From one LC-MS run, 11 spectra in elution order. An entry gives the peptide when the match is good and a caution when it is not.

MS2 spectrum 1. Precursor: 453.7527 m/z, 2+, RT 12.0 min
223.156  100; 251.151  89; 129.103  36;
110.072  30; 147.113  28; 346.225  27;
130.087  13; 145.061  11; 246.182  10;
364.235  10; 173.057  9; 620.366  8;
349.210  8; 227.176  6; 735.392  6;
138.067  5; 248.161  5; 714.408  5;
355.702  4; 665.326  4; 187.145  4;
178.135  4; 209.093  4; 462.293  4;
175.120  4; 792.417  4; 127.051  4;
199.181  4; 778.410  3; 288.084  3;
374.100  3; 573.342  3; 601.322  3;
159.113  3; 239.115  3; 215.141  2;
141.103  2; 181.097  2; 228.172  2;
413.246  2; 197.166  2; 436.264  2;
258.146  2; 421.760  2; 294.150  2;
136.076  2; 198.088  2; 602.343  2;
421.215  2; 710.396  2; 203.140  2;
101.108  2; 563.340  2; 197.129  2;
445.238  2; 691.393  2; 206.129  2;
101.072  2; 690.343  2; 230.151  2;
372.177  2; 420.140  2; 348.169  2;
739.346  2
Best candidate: KLEELM(+15.99)K (70%) or KIEELM(+15.99)K (15%)
These differ only by I and L, which have the same mass.
Neutral mass: 905.491 Da
Ion assignments (best match):
* 129.103 = y1-H2O
* 147.113 = y1
* 130.087 = y1-NH3
* 714.408 = y6-CH4SO
* 665.326 = y5
* 778.410 = y6
* 601.322 = y5-CH4SO
* 294.150 = y2
* 101.108 = a1
* 445.238 = p-NH3++
* 230.151 = y2-CH4SO
Another precursor seems to contribute: DGDGTITTK (2+), giving b2 173.057, y2 248.161, b3 288.084, y3 349.210, y4 462.293, y5 563.340, y6 620.366, y7 735.392

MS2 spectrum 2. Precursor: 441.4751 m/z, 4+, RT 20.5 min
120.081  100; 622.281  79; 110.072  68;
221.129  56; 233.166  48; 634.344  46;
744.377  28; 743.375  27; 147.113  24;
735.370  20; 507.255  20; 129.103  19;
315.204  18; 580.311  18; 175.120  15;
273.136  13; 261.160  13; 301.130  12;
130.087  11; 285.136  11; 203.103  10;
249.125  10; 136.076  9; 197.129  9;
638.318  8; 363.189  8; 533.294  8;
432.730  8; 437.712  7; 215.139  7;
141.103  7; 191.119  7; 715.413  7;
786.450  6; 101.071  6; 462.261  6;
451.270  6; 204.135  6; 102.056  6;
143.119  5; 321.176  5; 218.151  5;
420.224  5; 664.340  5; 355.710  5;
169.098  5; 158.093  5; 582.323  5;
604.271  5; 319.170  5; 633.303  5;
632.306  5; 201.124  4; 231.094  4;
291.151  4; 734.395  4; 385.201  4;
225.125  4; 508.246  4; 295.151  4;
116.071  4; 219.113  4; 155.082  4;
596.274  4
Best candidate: DAHATHLQSTEASVPAK (90%)
Neutral mass: 1761.871 Da; Order not fixed by the main ion series: D1-T5, H6-Q8, S9-E11, A12-V14
Ion assignments:
* 110.072 = H immonium
* 634.344 = y12++
* 147.113 = y1
* 129.103 = y1-H2O
* 315.204 = y3
* 130.087 = y1-NH3
* 437.712 = b8++
* 101.071 = Q immonium
* 102.056 = E immonium
* 218.151 = y2
* 201.124 = y2-NH3
* 596.274 = b11++

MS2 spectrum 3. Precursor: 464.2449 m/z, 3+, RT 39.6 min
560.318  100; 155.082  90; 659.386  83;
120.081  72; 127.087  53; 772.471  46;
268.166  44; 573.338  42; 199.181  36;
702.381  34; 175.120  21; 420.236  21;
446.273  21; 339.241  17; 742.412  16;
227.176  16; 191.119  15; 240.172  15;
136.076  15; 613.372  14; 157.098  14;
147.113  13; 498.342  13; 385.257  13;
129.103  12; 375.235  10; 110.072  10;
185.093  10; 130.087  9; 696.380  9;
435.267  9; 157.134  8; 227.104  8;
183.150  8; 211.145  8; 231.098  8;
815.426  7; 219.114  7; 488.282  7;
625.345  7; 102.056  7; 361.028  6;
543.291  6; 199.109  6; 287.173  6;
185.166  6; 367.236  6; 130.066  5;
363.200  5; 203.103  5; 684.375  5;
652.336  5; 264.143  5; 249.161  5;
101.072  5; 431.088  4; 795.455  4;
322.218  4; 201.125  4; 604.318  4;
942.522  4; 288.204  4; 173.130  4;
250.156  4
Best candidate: FATEFVAHGGVQK (90%)
Neutral mass: 1389.713 Da; Order not fixed by the main ion series: F1-A2, T3-E4, G9-Q12
Ion assignments:
* 120.081 = F immonium
* 191.119 = a2
* 147.113 = y1
* 129.103 = y1-H2O
* 110.072 = H immonium
* 130.087 = y1-NH3
* 696.380 = y7
* 219.114 = b2
* 488.282 = y5
* 625.345 = y6
* 102.056 = E immonium
* 101.072 = Q immonium
* 795.455 = y8
* 942.522 = y9
Another precursor seems to contribute: GPLVNASLR (2+), giving b2 155.082, y1 175.120, b3 268.166, y2 288.204, b4 367.236, y3 375.235, y4 446.273, y5 560.318, y6 659.386, y7 772.471

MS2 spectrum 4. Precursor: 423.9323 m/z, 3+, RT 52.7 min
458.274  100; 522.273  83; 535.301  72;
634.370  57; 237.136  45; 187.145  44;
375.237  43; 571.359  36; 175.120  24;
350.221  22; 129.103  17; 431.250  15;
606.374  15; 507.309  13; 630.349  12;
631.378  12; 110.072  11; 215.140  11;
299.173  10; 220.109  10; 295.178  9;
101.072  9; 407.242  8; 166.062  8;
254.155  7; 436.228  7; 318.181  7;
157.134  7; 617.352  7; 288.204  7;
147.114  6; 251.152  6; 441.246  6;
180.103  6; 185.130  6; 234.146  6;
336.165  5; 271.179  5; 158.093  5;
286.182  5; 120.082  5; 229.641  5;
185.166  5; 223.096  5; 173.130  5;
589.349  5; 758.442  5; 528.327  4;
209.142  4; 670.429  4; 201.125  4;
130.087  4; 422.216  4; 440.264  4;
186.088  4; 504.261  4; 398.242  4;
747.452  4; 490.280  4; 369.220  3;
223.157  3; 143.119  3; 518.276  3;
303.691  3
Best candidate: TLALIKPDAISK (90%)
Neutral mass: 1268.775 Da; Order not fixed by the main ion series: T1-L2, A3-I5, P7-I10
Ion assignments:
* 187.145 = a2
* 129.103 = y1-H2O
* 630.349 = y6
* 215.140 = b2
* 147.114 = y1
* 234.146 = y2
* 758.442 = y7
* 528.327 = y10++
* 201.125 = y4-NH3++
* 130.087 = y1-NH3
Another precursor seems to contribute: VHIGQVIM(+15.99)SIR (3+), giving y1 175.120, b2 237.136, y2 288.204, b3 350.221, y3 375.237, b4 407.242, y4 522.273, b5 535.301, b6 634.370, b7 747.452

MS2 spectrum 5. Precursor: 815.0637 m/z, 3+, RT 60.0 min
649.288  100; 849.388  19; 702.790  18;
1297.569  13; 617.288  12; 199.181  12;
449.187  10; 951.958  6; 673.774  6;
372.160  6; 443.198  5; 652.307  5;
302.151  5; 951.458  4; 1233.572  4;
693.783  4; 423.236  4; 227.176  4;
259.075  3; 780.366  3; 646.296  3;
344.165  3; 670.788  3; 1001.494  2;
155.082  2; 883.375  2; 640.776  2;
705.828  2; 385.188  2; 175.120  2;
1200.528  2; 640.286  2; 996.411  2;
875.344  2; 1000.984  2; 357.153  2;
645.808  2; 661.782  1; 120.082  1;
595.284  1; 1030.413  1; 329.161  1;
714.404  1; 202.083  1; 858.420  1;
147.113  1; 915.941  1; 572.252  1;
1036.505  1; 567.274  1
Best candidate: (-17.03)-QM(+15.99)IAVADENQNHHLEPEEVLK (90%)
Neutral mass: 2442.169 Da; Order not fixed by the main ion series: Q1-M2, E8-E15, P16-L20
Ion assignments:
* 951.958 = y16++ M+1
* 372.160 = b3
* 443.198 = b4
* 951.458 = y16++
* 259.075 = b2
* 344.165 = a3
* 1001.494 = y17++ M+1
* 1000.984 = y17++
* 595.284 = b6-H2O
* 714.404 = y6
* 858.420 = y14++
* 147.113 = y1
* 915.941 = y15++
* 1036.505 = y18++

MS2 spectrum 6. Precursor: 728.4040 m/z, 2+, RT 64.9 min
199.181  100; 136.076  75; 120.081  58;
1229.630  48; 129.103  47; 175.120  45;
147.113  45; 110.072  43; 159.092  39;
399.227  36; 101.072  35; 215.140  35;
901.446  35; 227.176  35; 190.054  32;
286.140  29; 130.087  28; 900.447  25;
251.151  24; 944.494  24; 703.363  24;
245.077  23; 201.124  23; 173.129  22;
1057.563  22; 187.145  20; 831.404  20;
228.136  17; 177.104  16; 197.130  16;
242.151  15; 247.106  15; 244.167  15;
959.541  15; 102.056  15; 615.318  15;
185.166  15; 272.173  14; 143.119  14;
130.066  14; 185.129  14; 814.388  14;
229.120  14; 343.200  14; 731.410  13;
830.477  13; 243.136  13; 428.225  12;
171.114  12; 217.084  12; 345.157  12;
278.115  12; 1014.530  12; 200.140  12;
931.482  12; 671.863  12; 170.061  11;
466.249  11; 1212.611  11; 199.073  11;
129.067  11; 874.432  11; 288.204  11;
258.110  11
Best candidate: IIGDLLQFQGSHK (99%)
Neutral mass: 1454.793 Da; Order not fixed by the main ion series: G3-D4, F8-Q9, G10-H12
Ion assignments:
* 199.181 = a2
* 120.081 = F immonium
* 1229.630 = y11
* 129.103 = y1-H2O
* 147.113 = y1
* 110.072 = H immonium
* 399.227 = b4
* 101.072 = Q immonium
* 227.176 = b2
* 286.140 = IGD internal
* 130.087 = y1-NH3
* 944.494 = y8
* 703.363 = y6
* 1057.563 = y9
* 831.404 = y7
* 615.318 = y11++
* 814.388 = y7-NH3
* 428.225 = y4
* 671.863 = y12++
* 1212.611 = y11-NH3

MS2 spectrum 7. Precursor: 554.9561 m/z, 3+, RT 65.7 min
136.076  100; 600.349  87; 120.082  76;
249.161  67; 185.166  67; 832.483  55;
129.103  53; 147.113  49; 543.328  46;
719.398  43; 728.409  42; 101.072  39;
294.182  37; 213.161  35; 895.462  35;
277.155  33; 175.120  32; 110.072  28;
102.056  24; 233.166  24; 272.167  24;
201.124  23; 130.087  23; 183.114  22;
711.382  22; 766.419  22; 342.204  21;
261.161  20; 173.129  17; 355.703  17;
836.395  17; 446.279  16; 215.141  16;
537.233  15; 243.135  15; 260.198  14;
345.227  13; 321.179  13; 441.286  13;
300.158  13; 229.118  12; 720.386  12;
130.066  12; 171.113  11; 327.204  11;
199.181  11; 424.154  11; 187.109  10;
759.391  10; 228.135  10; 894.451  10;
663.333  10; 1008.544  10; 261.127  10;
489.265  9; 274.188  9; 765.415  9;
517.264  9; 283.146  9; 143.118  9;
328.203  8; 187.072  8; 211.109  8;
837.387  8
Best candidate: IFEM(+15.99)LEGVQGPTAVR (99%)
Neutral mass: 1661.846 Da; Order not fixed by the main ion series: E3-G7
Ion assignments:
* 600.349 = y6
* 120.082 = F immonium
* 543.328 = y5
* 728.409 = y7
* 101.072 = Q immonium
* 175.120 = y1
* 102.056 = E immonium
* 233.166 = a2
* 272.167 = y5++
* 711.382 = y7-NH3
* 261.161 = b2
* 355.703 = y7-H2O++
* 836.395 = b7
* 446.279 = y4
* 345.227 = y3
* 300.158 = LEG internal
* 424.154 = FEM(+15.99) internal
* 274.188 = y2
* 517.264 = y14+++
* 328.203 = y3-NH3

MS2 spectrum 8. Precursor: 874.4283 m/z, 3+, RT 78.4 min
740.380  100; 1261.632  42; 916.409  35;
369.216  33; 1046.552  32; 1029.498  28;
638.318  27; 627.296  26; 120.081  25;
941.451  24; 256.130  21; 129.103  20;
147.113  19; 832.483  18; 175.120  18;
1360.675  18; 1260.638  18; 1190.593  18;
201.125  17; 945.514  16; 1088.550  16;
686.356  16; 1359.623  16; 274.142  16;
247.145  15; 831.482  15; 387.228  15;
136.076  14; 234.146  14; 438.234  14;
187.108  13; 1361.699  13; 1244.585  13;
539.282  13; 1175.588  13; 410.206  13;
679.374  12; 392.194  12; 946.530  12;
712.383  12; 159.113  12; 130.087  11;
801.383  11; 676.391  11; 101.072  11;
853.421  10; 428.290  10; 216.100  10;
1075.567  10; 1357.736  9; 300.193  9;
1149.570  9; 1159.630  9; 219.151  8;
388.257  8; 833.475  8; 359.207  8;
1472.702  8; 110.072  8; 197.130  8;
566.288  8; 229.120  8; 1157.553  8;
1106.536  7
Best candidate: LM(+15.99)TGHAIPPSQLDSQIDDFTGFSK (99%)
Neutral mass: 2620.263 Da; Order not fixed by the main ion series: L1-A6, P8-Q11, G21-F22
Ion assignments:
* 740.380 = b7
* 916.409 = y8
* 1029.498 = y9
* 638.318 = PPSQLD internal
* 627.296 = b6
* 120.081 = F immonium
* 941.451 = y17++
* 129.103 = y1-H2O
* 147.113 = y1
* 1360.675 = b13-NH3
* 201.125 = LD-CO internal
* 686.356 = y6
* 1359.623 = y12
* 234.146 = y2
* 438.234 = y4
* 1244.585 = y11
* 539.282 = y5
* 410.206 = PPSQ internal
* 392.194 = y7-H2O++
* 712.383 = a7
* 130.087 = y1-NH3
* 801.383 = y7
* 101.072 = Q immonium
* 216.100 = SQ internal
* 1149.570 = b11
* 1472.702 = y13
* 110.072 = H immonium
* 197.130 = b2-CH4SO
* 566.288 = b11-H2O++
* 229.120 = LD internal
* 1157.553 = y10
Another precursor seems to contribute: EFDPTITDASLSLPSR (2+), giving y1 175.120, y3 359.207, y10 1046.552, y11 1159.630, y13 1357.736

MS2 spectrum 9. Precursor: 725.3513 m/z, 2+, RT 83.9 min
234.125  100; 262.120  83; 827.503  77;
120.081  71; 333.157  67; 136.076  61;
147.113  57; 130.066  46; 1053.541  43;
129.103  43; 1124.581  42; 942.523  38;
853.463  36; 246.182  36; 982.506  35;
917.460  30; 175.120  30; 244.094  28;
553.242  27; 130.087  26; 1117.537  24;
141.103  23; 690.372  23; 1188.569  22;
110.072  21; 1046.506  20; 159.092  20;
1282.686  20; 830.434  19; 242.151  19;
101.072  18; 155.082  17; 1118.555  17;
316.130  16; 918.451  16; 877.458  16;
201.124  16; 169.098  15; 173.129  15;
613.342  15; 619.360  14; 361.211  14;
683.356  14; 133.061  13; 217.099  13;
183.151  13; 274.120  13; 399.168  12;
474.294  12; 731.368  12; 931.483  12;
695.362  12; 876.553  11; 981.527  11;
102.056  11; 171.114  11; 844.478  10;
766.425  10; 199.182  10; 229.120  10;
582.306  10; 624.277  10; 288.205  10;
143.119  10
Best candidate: NFAAESFTFLM(+15.99)R (99%)
Neutral mass: 1448.688 Da; Order not fixed by the main ion series: N1-F2, F9-M11
Ion assignments:
* 234.125 = a2
* 262.120 = b2
* 120.081 = F immonium
* 333.157 = b3
* 1053.541 = y9-CH4SO
* 1124.581 = y10-CH4SO
* 853.463 = y7-CH4SO
* 982.506 = y8-CH4SO
* 917.460 = y7
* 175.120 = y1
* 1117.537 = y9
* 1188.569 = y10
* 1046.506 = y8
* 830.434 = y6
* 316.130 = b3-NH3
* 619.360 = y5-CH4SO
* 683.356 = y5
* 102.056 = E immonium
* 766.425 = y6-CH4SO
* 582.306 = y4

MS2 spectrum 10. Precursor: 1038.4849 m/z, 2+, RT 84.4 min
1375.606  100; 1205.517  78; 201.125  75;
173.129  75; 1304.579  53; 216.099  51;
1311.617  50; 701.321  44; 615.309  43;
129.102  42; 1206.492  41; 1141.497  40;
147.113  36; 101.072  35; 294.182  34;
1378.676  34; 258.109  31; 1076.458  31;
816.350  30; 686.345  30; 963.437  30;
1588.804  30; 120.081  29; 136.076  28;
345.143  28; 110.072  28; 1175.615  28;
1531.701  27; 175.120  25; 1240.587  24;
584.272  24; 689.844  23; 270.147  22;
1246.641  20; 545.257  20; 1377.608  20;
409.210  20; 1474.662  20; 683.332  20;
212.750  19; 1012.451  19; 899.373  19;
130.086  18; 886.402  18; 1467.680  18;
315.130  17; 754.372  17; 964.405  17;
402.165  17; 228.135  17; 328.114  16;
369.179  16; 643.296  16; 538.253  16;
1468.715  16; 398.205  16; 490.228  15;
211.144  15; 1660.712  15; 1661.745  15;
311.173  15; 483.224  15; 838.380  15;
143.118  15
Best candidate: SLSQEGVAVEIM(+15.99)DYEDFK (99%)
Neutral mass: 2074.955 Da; Order not fixed by the main ion series: S1-L2, S3-E5, I11-M12
Ion assignments:
* 1375.606 = y11
* 1205.517 = y9
* 201.125 = b2
* 173.129 = a2
* 1304.579 = y10
* 216.099 = SQ internal
* 1311.617 = y11-CH4SO
* 701.321 = y5
* 129.102 = y1-H2O
* 147.113 = y1
* 101.072 = Q immonium
* 294.182 = y2
* 258.109 = QE internal
* 1076.458 = y8
* 816.350 = y6
* 120.081 = F immonium
* 136.076 = Y immonium
* 345.143 = SQE internal
* 1531.701 = y13
* 1240.587 = y10-CH4SO
* 584.272 = b6-H2O
* 270.147 = b3-H2O
* 545.257 = b5
* 409.210 = y3
* 1474.662 = y12
* 683.332 = b7-H2O
* 130.086 = y1-NH3
* 886.402 = y15-NH3++
* 315.130 = QEG internal
* 754.372 = b8-H2O
* 402.165 = SQEG internal
* 228.135 = GVA internal
* 538.253 = y4
* 398.205 = b4-H2O

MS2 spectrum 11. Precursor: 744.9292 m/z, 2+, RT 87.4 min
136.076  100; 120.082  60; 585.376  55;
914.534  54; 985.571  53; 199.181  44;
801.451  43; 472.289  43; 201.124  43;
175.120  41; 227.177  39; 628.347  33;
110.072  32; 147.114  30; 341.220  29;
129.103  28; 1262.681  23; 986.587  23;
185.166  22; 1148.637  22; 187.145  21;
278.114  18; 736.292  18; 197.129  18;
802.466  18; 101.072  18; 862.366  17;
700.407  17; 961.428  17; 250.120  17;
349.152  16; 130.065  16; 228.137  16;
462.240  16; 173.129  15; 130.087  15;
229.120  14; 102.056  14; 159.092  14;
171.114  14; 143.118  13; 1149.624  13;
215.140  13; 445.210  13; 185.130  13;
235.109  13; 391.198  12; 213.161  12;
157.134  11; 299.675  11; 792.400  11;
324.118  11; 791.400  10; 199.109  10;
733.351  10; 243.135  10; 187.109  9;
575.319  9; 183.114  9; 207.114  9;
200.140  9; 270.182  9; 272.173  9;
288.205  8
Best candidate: ILNYALTDIPSLR (99%)
Neutral mass: 1487.844 Da; Order not fixed by the main ion series: P10-S11
Ion assignments:
* 136.076 = Y immonium
* 585.376 = y5
* 914.534 = y8
* 985.571 = y9
* 199.181 = a2
* 801.451 = y7
* 472.289 = y4
* 201.124 = SL internal
* 175.120 = y1
* 227.177 = b2
* 341.220 = b3
* 1262.681 = y11
* 1148.637 = y10
* 187.145 = LT-CO internal
* 278.114 = NY internal
* 197.129 = LT-H2O internal
* 700.407 = y6
* 250.120 = NY-CO internal
* 349.152 = NYA internal
* 228.137 = LN internal
* 462.240 = LNYA internal
* 173.129 = SL-CO internal
* 229.120 = DI internal
* 215.140 = LT internal
* 185.130 = AL internal
* 235.109 = YA internal
* 391.198 = LNY internal
* 157.134 = AL-CO internal
* 575.319 = b5
* 183.114 = SL-H2O internal
* 207.114 = YA-CO internal
* 200.140 = LN-CO internal
* 288.205 = y2

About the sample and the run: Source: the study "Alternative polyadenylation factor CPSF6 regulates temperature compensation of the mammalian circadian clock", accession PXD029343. Sample from Homo sapiens. The study asks how knockdown of the polyadenylation factor CPSF6 alters temperature compensation of the circadian clock in human U-2 OS cells. Control (non-silencing shRNA) and CPSF6 knockdown cells were grown at 32, 37 and 39 °C in four replicates each. Proteomes were compared alongside 3′-end RNA-seq. Conditions of this sample: strain: U-2 OS; material: cells. Proteins were proteolysed with trypsin. The mass spectrometer used was Q Exactive HF, with HCD as the fragmentation method.